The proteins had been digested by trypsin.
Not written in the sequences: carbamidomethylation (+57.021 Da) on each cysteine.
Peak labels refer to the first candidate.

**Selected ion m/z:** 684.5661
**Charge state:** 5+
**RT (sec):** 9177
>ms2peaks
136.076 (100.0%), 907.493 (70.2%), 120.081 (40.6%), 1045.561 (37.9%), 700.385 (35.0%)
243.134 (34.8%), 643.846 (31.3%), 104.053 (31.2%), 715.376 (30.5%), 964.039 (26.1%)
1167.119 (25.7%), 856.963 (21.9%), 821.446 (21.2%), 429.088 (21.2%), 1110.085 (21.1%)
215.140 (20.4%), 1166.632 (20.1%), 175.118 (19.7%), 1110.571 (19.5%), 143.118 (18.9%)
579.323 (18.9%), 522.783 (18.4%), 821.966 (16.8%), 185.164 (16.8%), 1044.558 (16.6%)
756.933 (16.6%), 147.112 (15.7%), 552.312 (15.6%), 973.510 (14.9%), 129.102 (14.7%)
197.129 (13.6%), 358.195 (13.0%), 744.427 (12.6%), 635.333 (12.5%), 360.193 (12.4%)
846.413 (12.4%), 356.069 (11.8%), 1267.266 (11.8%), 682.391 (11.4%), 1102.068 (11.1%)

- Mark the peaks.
  147.11: y1; 973.51: y9; 1044.56: y10; 522.78: y10²⁺; 579.32: y11²⁺; 643.85: y12²⁺; 700.39: y13²⁺; 756.93: y14²⁺; 821.45: y15²⁺; 856.96: y16²⁺; 907.49: y17²⁺; 964.04: y18²⁺; 1045.56: y19²⁺; 1110.09: y20²⁺; 1166.63: y21²⁺; 552.31: b7; 715.38: b8; 846.41: b9; 635.33: y12-NH3²⁺; 129.10: a2; 197.13: PV internal; 215.14: LT internal; 243.13: LE internal; 360.19: PVY internal; 104.05: imm(M); 136.08: imm(Y)

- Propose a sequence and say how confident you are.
  1. VGAGAPVYMAAVLEYLTAEILELAGNAARDNKK 99%

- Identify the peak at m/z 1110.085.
  It is y20²⁺ at m/z 1110.085: the last 20 residues (EYLTAEILELAGNAARDNKK), charge 2+.

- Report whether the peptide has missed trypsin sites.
  Number missed: 2, directly after R29 and K32.

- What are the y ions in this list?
  y1, y9, y10, y11, y12, y13, y14, y15, y16, y17, y18, y19, y20 and y21.

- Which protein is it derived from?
  Histone H2A type 2-A (Hist2h2aa1, Q6GSS7), residues 44 to 76 (other genes whose proteins hold it: 2).